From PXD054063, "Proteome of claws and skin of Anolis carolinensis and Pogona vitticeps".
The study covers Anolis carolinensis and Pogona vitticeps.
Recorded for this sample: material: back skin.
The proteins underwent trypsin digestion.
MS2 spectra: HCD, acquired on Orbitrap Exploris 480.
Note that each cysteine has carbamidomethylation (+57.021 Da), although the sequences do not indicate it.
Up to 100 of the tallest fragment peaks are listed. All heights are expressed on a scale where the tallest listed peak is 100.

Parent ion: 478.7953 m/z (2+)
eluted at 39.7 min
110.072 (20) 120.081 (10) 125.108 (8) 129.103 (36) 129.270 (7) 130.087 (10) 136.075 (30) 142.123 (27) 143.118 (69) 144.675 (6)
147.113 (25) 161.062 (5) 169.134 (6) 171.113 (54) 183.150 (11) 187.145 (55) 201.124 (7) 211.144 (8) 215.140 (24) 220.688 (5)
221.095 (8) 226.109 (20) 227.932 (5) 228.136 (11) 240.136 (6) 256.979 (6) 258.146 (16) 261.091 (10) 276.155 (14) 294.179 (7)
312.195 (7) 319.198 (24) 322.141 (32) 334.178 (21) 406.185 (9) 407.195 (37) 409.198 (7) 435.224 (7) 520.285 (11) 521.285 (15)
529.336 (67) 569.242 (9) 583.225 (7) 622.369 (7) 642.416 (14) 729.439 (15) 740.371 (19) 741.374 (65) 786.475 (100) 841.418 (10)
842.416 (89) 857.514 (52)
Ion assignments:
147.113,y1
319.198,y3
529.336,y5
642.416,y6
786.475,y8
857.514,y9
171.113,b2
228.136,b3
129.103,y1-H2O
130.087,y1-NH3
201.124,y2-NH3
143.118,a2
240.136,int. GSL-H2O
258.146,int. GSL
312.195,int. PIT
Assignment: VAGSLPITAK
Assignment confidence: 0.99
PTMs: none
Formula: C43H77N11O13
Calculated mass: 955.5702 Da
Share of listed intensity explained: 43%
Cleavages seen: 7 of 9
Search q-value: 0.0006
From protein: Titin (TTN, A0ABM5EUM0)
Location: 6454-6463
Species: Pogona vitticeps
Order not shown by the fragments: P6-I7, T8-A9
Probably co-isolated: ITGYIMEK [z=2] - b2 215.140, y2 276.155, y3 407.195, b4 435.224, y4 520.285, y6 740.371, y7 841.418